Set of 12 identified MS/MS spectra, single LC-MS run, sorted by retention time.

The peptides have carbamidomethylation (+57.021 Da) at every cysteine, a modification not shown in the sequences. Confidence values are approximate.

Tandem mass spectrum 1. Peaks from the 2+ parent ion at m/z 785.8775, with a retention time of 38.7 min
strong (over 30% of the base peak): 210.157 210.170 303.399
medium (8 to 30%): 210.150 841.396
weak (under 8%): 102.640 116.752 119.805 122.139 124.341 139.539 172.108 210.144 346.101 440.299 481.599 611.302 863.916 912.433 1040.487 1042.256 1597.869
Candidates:
#1 KCIEQATEHANNR | fairly confident, 90%
Theoretical neutral mass: 1569.7318 Da
Explained peaks:
- y5, 611.302
- y7, 841.396
- y8, 912.433
- y9, 1040.487

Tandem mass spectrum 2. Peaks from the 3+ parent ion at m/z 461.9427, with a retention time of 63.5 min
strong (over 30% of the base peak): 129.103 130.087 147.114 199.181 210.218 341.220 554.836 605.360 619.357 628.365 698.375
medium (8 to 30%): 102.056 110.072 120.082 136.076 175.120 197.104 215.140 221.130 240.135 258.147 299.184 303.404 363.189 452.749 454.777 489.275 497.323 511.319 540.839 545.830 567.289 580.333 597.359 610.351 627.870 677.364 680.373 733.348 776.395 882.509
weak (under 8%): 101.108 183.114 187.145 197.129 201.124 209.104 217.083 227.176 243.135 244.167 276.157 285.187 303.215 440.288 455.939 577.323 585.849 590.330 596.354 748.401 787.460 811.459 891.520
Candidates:
#1 GRLNRPLTLSEK | confident, 99%
Theoretical neutral mass: 1382.7994 Da
Explained peaks:
- y1, 147.114
- y2, 276.157
- y3, 363.189
- y5, 577.323
- y7, 787.460
- y10(2+), 585.849
- b5, 597.359
- b5(2+), 299.184
- b8(2+), 454.777
- b9(2+), 511.319
- b10(2+), 554.836
- b11(2+), 619.357
- y1-H2O, 129.103
- y1-NH3, 130.087
- y2-H2O, 258.147
- b2-NH3, 197.104
- b5-NH3, 580.333
- b8-NH3, 891.520
- b10-H2O(2+), 545.830
- b11-H2O(2+), 610.351
- prec-H2O(3+), 455.939
- immonium K, 101.108
- immonium E, 102.056

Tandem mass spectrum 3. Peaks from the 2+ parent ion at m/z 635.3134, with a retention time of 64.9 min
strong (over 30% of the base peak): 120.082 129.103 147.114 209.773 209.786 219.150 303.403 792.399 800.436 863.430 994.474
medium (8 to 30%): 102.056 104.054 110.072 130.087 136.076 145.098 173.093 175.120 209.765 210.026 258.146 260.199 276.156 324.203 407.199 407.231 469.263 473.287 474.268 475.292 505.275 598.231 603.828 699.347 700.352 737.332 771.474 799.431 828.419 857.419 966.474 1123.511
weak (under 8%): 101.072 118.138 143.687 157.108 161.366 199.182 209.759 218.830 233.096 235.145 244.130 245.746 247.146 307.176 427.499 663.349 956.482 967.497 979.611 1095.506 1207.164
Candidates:
#1 RITYEEAMEK | confident, 99%
Theoretical neutral mass: 1268.6071 Da
Explained peaks:
- y1, 147.114
- y2, 276.156
- y3, 407.199
- b5, 663.349
- b6, 792.399
- b7, 863.430
- b8, 994.474
- b9, 1123.511
- y1-H2O, 129.103
- y1-NH3, 130.087
- y2-H2O, 258.146
- y9-H2O, 1095.506
- a8, 966.474
- immonium E, 102.056
- immonium M, 104.054
- immonium Y, 136.076

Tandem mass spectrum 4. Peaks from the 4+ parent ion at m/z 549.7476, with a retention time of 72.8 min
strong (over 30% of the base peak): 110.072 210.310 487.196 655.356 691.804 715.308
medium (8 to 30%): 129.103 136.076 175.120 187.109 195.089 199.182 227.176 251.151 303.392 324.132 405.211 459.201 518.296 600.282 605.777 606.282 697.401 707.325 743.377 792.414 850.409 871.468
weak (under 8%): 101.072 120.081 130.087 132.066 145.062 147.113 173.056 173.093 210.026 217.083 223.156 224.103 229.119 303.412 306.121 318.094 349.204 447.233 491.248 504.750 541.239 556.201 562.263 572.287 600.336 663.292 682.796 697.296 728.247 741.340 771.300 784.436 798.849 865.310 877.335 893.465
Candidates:
#1 HGEYLDVGDSDDTHHLTER | confident, 99%
Theoretical neutral mass: 2194.9516 Da
Explained peaks:
- y1, 175.120
- y3, 405.211
- y4, 518.296
- y5, 655.356
- y6, 792.414
- y7, 893.465
- y7(2+), 447.233
- y8(2+), 504.750
- y9(2+), 562.263
- y10(2+), 605.777
- y11(2+), 663.292
- y12(2+), 691.804
- y13(2+), 741.340
- y14(2+), 798.849
- b2, 195.089
- b3, 324.132
- b4, 487.196
- b5, 600.282
- b6, 715.308
- y12-H2O(2+), 682.796
- b3-H2O, 306.121
- b6-H2O, 697.296
- a4, 459.201
- a5, 572.287
- internal GD-CO, 145.062
- internal GD, 173.056
- internal DT, 217.083
- internal HL-CO, 223.156
- internal LD, 229.119
- internal HL, 251.151
- internal DSD, 318.094
- immonium H, 110.072
- immonium Y, 136.076
- y10(2+) iso1, 606.282

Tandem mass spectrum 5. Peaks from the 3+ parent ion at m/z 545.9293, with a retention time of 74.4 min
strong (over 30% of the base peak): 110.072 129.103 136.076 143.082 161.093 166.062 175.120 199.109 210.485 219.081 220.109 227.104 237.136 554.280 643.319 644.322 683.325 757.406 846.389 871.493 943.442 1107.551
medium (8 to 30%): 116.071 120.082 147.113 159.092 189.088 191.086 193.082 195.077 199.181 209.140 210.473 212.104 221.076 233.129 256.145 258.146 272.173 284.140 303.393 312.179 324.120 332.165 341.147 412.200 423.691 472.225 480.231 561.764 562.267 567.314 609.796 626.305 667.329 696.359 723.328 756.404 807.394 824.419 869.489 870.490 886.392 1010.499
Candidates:
#1 TSNPEPWQEYKEK | confident, 99%
Theoretical neutral mass: 1634.7577 Da
Explained peaks:
- y1, 147.113
- y4, 567.314
- y5, 696.359
- y6, 824.419
- y7, 1010.499
- y8, 1107.551
- y8(2+), 554.280
- y10(2+), 667.329
- b2, 189.088
- y1-H2O, 129.103
- y2-H2O, 258.146
- y6-NH3, 807.394
- y9-H2O(2+), 609.796
- a2, 161.093
- internal NPE, 341.147
- internal PWQ, 412.200
- immonium Y, 136.076
- immonium W, 159.092

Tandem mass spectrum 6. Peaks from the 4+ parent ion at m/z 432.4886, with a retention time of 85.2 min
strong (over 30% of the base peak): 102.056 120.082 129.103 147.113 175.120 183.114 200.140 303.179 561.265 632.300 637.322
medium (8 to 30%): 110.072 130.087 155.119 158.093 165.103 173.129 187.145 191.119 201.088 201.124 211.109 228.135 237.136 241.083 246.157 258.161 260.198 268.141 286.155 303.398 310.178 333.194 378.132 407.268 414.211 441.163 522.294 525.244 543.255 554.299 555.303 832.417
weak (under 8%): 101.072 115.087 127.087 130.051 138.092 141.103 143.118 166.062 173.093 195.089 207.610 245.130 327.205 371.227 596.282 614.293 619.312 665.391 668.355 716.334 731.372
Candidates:
#1 NLVHGFKVTVAEEGAR | confident, 99%
Theoretical neutral mass: 1725.9162 Da
Explained peaks:
- y1, 175.120
- y2, 246.157
- y3, 303.179
- y5, 561.265
- y6, 632.300
- y7, 731.372
- y8, 832.417
- b2, 228.135
- b3, 327.205
- b6, 668.355
- y1-NH3, 158.093
- y3-NH3, 286.155
- y4-H2O, 414.211
- y4-H2O(2+), 207.610
- y5-H2O, 543.255
- y6-H2O, 614.293
- b2-NH3, 211.109
- b3-NH3, 310.178
- a2, 200.140
- internal AE-CO, 173.093
- internal VT-CO, 173.129
- internal VT-H2O, 183.114
- internal HG, 195.089
- internal AE, 201.088
- internal VT, 201.124
- internal VH, 237.136
- internal GFK, 333.194
- internal VTVA, 371.227
- immonium E, 102.056
- immonium H, 110.072
- immonium F, 120.082

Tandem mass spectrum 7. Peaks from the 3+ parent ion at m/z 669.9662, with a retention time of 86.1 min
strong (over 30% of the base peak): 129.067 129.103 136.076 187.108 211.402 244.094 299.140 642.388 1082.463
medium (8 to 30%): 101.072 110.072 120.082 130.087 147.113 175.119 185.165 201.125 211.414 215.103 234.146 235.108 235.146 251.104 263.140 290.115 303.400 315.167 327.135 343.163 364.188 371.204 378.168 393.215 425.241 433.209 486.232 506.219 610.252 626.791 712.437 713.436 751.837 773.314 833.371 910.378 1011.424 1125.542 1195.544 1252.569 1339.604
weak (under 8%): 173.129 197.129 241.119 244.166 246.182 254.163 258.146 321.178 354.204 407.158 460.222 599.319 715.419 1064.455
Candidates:
#1 GADVYYSGIATHYCESSK | confident, 99%
Theoretical neutral mass: 2006.8680 Da
Explained peaks:
- y1, 147.113
- y2, 234.146
- y3, 321.178
- y5, 610.252
- y6, 773.314
- y7, 910.378
- y8, 1011.424
- y9, 1082.463
- y10, 1195.544
- y11, 1252.569
- y11(2+), 626.791
- y12, 1339.604
- y13(2+), 751.837
- y14(2+), 833.371
- b2, 129.067
- b3, 244.094
- b4, 343.163
- y1-H2O, 129.103
- y1-NH3, 130.087
- y9-H2O, 1064.455
- a2, 101.072
- a4, 315.167
- internal DV-CO, 187.108
- internal DV, 215.103
- internal VY-CO, 235.146
- internal YS, 251.104
- internal SGI, 258.146
- internal VY, 263.140
- internal YY-CO, 299.140
- internal YY, 327.135
- internal DVY, 378.168
- immonium H, 110.072
- immonium Y, 136.076

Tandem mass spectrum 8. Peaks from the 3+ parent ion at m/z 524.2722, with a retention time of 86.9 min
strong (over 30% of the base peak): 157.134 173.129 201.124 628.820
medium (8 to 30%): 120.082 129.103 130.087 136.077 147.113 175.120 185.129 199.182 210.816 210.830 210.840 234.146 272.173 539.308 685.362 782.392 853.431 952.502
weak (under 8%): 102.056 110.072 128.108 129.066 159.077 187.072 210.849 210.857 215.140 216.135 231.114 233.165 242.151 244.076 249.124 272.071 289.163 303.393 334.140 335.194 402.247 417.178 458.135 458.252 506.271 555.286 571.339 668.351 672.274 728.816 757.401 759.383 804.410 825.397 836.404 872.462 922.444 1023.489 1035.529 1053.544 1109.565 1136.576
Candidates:
#1 AIGEFTVANEHLNR | confident, 99%
Theoretical neutral mass: 1569.7900 Da
Explained peaks:
- y1, 175.120
- y2, 289.163
- y3, 402.247
- y4, 539.308
- y5, 668.351
- y6, 782.392
- y7, 853.431
- y8, 952.502
- y9, 1053.544
- b2, 185.129
- b3, 242.151
- y7-NH3, 836.404
- y9-H2O, 1035.529
- a2, 157.134
- internal GEF, 334.140
- immonium E, 102.056
- immonium H, 110.072
- immonium F, 120.082

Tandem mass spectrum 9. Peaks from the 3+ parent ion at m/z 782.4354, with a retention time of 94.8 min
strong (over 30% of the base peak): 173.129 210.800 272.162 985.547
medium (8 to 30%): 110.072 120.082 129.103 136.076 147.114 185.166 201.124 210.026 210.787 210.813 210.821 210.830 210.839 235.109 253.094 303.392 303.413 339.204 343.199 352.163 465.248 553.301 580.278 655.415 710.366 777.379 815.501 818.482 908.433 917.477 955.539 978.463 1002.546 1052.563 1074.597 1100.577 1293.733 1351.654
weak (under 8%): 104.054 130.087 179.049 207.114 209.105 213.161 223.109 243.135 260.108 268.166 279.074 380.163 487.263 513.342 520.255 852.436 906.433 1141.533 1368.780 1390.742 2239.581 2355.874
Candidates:
#1 TVAAPVAHYAAPAVAHYAAPAVVK | fairly confident, 90%
Theoretical neutral mass: 2344.2692 Da
Explained peaks:
- y1, 147.114
- y3(2+), 173.129
- y5, 513.342
- y7, 655.415
- y8, 818.482
- y9, 955.539
- y13, 1293.733
- b2, 201.124
- b3, 272.162
- b4, 343.199
- b11, 1052.563
- b15, 1390.742
- y1-H2O, 129.103
- y1-NH3, 130.087
- internal APV, 268.166
- internal VAAP, 339.204
- immonium H, 110.072
- immonium Y, 136.076

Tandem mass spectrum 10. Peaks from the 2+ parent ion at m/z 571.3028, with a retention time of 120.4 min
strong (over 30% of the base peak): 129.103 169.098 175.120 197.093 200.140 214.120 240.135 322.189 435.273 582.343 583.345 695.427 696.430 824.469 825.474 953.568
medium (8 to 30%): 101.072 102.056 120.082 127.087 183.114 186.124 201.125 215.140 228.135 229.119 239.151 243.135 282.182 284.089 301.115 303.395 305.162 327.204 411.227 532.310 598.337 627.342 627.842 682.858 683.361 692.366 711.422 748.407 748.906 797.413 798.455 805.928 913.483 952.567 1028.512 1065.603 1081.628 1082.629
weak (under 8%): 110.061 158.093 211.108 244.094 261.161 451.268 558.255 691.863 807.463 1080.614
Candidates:
#1 LDDSLFYLR | fairly confident, 90%
Theoretical neutral mass: 1140.5815 Da
Explained peaks:
- y1, 175.120
- y3, 451.268
- y4, 598.337
- y5, 711.422
- y6, 798.455
- y7, 913.483
- y8, 1028.512
- b2, 229.119
- y1-NH3, 158.093
- b2-H2O, 211.108
- a2, 201.125
- immonium F, 120.082
Apparently also in the isolation window: VNLEGDQKELFLFR (3+), giving b2 214.120, y2 322.189, b3 327.204, y3 435.273, y4 582.343, y5 695.427, y6 824.469, y7 952.567

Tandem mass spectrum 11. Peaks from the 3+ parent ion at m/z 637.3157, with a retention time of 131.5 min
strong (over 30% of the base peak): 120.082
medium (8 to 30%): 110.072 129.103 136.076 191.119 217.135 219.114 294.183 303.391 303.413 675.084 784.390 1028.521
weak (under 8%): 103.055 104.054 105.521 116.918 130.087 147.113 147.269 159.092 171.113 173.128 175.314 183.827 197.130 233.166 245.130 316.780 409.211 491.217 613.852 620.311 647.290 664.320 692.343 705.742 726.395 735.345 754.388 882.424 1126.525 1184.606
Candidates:
#1 FANGAQHGVPFFLDDFK | fairly confident, 90%
Theoretical neutral mass: 1908.9159 Da
Explained peaks:
- y1, 147.113
- y2, 294.183
- y3, 409.211
- y6, 784.390
- y8, 1028.521
- y10, 1184.606
- b2, 219.114
- b9, 882.424
- y1-H2O, 129.103
- y1-NH3, 130.087
- a2, 191.119
- internal VP, 197.130
- internal PF-CO, 217.135
- internal PF, 245.130
- internal FLDD, 491.217
- internal PFFLD, 620.311
- immonium H, 110.072
- immonium F, 120.082

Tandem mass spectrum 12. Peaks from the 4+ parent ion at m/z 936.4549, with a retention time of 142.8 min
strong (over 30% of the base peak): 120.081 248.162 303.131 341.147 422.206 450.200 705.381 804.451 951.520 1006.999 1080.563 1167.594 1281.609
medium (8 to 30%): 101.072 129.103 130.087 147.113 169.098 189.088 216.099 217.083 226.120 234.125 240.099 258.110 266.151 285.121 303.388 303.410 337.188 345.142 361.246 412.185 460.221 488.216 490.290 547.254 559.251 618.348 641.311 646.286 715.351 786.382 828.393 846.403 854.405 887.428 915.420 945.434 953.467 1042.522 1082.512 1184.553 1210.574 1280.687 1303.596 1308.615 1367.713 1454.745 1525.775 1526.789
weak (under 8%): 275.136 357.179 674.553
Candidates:
#1 STNFPPAATSGGSGAVEQAPAGDFASSLSEFVSQELTK | confident, 99%
Theoretical neutral mass: 3741.7646 Da
Explained peaks:
- y1, 147.113
- y2, 248.162
- y3, 361.246
- y4, 490.290
- y5, 618.348
- y6, 705.381
- y7, 804.451
- y8, 951.520
- y9, 1080.563
- y10, 1167.594
- y11, 1280.687
- y12, 1367.713
- y13, 1454.745
- y14, 1525.775
- y19(2+), 1006.999
- y20(2+), 1042.522
- b2, 189.088
- b3, 303.131
- b4, 450.200
- b5, 547.254
- b7, 715.351
- b8, 786.382
- b9, 887.428
- b15, 1303.596
- y1-H2O, 129.103
- y1-NH3, 130.087
- b3-H2O, 285.121
- a3, 275.136
- a4, 422.206
- internal PA, 169.098
- internal TN, 216.099
- internal SE, 217.083
- internal PAG, 226.120
- internal EQ-H2O, 240.099
- internal EQ, 258.110
- internal PPA, 266.151
- internal PPAA, 337.188
- internal PAGD, 341.147
- internal SQE, 345.142
- internal VEQ, 357.179
- internal TNFP, 460.221
- internal PAGDF, 488.216
- internal PAGDFA, 559.251
- immonium Q, 101.072
- immonium F, 120.081
- y14 iso1, 1526.789

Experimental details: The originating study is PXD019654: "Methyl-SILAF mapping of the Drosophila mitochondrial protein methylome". The sample is from Drosophila melanogaster. The protease here was trypsin. Ion dissociation was performed by HCD.